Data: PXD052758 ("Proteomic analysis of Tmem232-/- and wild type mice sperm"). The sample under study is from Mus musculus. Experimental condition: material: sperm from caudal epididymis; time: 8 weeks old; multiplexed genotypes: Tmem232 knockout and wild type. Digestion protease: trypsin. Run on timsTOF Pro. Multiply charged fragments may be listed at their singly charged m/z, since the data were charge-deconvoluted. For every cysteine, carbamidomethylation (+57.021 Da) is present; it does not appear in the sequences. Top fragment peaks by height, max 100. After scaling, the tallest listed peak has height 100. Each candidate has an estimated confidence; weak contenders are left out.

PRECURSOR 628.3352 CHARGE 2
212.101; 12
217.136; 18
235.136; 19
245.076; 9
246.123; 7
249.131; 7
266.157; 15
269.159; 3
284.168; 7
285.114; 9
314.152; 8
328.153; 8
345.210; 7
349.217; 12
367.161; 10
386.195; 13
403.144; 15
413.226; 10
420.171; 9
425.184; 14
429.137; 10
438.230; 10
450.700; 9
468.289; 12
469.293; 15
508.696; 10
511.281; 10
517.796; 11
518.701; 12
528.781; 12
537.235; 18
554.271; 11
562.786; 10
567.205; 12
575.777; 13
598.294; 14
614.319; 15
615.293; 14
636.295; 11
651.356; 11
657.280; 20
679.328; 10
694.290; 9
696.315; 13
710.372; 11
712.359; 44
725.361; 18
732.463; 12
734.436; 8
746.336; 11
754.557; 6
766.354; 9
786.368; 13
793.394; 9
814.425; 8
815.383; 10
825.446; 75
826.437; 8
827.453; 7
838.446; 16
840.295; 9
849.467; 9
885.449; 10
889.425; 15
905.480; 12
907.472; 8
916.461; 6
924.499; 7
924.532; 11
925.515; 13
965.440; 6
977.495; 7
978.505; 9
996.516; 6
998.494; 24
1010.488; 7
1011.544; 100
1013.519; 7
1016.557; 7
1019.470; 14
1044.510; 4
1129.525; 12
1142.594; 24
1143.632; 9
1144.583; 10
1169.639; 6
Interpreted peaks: 217.136 a2; 284.168 y2; 314.152 b3-H2O; 413.226 y7++; 468.289 y4; 562.786 y10-H2O++; 712.359 y6; 825.446 y7; 907.472 y8-NH3; 924.499 y8; 1011.544 y9; 1142.594 y10
Peptide call: IMSVLDEAIHK
Chance of being right: 99%
Chemical formula: C55H94N14O17S
Precursor mass error: -6.7 ppm
Bonds covered: 7 of 10
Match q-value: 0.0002
Organism: Mus musculus
Measured neutral mass: 1254.656 Da
Order not fixed by the main ion series: D6-E7, A8-I9, H10-K11